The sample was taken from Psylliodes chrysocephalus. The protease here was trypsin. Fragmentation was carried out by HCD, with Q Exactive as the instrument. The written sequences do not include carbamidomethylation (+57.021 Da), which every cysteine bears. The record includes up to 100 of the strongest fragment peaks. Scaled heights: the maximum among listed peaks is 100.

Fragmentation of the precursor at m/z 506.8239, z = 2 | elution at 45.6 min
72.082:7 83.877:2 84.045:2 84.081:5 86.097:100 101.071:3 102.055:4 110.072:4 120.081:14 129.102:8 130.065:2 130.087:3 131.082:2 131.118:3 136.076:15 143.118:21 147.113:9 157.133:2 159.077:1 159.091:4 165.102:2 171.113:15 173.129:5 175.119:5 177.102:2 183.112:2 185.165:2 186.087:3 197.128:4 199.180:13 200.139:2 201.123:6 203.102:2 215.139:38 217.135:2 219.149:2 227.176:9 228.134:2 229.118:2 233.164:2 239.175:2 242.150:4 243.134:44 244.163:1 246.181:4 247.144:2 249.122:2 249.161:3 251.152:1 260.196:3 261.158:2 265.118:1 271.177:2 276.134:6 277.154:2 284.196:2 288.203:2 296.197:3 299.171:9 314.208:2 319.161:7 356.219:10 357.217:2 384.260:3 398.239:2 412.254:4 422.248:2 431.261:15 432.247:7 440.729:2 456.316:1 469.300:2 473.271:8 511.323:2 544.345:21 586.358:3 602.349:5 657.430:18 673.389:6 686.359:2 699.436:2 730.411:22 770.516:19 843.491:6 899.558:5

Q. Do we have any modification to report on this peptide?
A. No modification to report.

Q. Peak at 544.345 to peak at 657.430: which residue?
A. The interval measures 113.085 and matches leucine or isoleucine (L/I), residue mass 113.084.

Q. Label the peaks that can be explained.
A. 147.11 (y1) | 246.18 (y2) | 431.26 (y4) | 544.35 (y5) | 657.43 (y6) | 770.52 (y7) | 899.56 (y8) | 243.13 (b2) | 356.22 (b3) | 469.30 (b4) | 129.10 (y1-H2O) | 130.09 (y1-NH3) | 357.22 (y3-NH3) | 215.14 (a2) | 143.12 (internal LG-CO) | 171.11 (internal LG) | 186.09 (internal GQ) | 199.18 (internal II-CO) | 200.14 (internal QV-CO) | 227.18 (internal II) | 228.13 (internal QV) | 284.20 (internal ILG) | 299.17 (internal LGQ) | 398.24 (internal LGQV) | 412.25 (internal ILGQ) | 72.08 (imm(V)) | 84.05 (imm(E-H2O)) | 84.08 (imm(K-NH3)) | 86.10 (imm(L/I)) | 101.07 (imm(Q)) | 102.06 (imm(E))

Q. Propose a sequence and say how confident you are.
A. {"LEIILGQVK": 0.99}